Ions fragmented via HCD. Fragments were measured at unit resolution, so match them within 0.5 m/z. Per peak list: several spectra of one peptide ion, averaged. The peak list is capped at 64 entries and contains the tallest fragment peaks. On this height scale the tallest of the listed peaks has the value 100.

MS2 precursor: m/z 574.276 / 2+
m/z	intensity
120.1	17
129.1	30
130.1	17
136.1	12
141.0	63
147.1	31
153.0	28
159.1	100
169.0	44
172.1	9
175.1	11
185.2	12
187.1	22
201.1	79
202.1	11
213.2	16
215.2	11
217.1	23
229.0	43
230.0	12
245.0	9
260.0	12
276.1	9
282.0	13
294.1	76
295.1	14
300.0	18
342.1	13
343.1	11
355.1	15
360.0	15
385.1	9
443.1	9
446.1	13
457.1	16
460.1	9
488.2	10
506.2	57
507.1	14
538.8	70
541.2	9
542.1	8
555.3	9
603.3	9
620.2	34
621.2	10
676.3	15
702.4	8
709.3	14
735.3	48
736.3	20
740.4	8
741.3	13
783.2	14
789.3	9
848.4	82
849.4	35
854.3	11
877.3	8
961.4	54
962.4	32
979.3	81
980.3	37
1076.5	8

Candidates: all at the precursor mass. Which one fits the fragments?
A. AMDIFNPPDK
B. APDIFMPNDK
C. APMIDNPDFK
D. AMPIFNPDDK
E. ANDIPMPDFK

The answer is C. Matched b and y fragment ions: 4 for A, 5 for B, 12 for C, 7 for D and 7 for E.

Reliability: 0.99
Assigned peaks: 120.1 (imm(F)) | 129.1 (y1-18) | 141.0 (a2) | 147.1 (y1) | 169.0 (b2) | 276.1 (y2-18) | 282.0 (b3-18) | 294.1 (y2) | 300.0 (b3) | 385.1 (a4) | 488.2 (y4-18) | 506.2 (y4) | 507.1 (y4 isotope) | 538.8 (y9(2+)) | 620.2 (y5) | 621.2 (y5 isotope) | 735.3 (y6) | 736.3 (y6 isotope) | 848.4 (y7) | 849.4 (y7 isotope) | 854.3 (b8) | 979.3 (y8) | 980.3 (y8 isotope) | 1076.5 (y9)